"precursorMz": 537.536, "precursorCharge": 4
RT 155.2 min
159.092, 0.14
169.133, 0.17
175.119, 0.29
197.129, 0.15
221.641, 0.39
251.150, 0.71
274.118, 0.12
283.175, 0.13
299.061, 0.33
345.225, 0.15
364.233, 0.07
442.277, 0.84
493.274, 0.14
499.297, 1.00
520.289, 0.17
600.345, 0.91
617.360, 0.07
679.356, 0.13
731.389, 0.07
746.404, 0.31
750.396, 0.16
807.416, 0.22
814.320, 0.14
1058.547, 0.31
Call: LHIEWAGPGKPVMMTGPAVR, probability 99%
Modified residues: none
Formula: C97H155N27O24S2
Monoisotopic mass: 2146.1180 Da
Explained intensity: 84%
Species: Pseudomonas putida
Matched peaks: 159.092 -> imm. W, 169.133 -> int. PV-CO, 175.119 -> y(1), 197.129 -> int. PV, 221.641 -> y(4)^2+, 251.150 -> b(2), 283.175 -> int. PGK, 345.225 -> y(3), 364.233 -> b(3), 442.277 -> y(4), 493.274 -> b(4), 499.297 -> y(5), 600.345 -> y(6), 679.356 -> b(5), 731.389 -> y(7), 750.396 -> b(6), 807.416 -> b(7), 1058.547 -> y(10)

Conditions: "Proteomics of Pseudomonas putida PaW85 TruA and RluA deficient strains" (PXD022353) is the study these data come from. This one is from Pseudomonas putida KT2440. Recorded for this sample: strain: PaW85 (KT2440 isogenic); material: whole cells; genotype: truA deletion; medium: M9 glucose + casamino acids; time: mid-log phase. Protein digestion was performed with trypsin. What were the spectra measured on? LTQ Orbitrap XL.